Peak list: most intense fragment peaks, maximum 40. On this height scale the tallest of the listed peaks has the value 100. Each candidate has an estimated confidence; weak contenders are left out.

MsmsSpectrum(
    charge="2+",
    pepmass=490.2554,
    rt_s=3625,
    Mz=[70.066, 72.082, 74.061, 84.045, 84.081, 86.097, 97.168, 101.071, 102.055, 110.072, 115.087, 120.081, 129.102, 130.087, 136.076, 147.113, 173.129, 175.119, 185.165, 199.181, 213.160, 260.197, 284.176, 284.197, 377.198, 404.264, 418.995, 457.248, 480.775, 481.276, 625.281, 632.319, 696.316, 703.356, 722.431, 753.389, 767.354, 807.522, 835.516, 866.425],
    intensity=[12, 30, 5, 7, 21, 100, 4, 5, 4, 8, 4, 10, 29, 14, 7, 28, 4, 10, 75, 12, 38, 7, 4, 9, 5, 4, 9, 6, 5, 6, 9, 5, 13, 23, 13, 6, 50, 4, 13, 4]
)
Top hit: LVAATAM(ox)MR, 55% / LVAATAMM(ox)R, 40%
Localization is not certain.
Fragment matches for the leading candidate:
175.119	y1
625.281	y5
696.316	y6
767.354	y7
866.425	y8
213.160	b2
284.197	b3
632.319	y6-CH4SO
703.356	y7-CH4SO
185.165	a2
72.082	immonium V
74.061	immonium T
86.097	immonium L/I

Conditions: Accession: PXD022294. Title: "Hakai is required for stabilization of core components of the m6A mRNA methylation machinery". The sample was prepared from Drosophila melanogaster. Recorded for this sample: strain: S2R+; material: cells; genotype: control knockdown (lacZ dsRNA). Enzyme used for proteolysis: trypsin. Measured on Q Exactive Plus (HCD).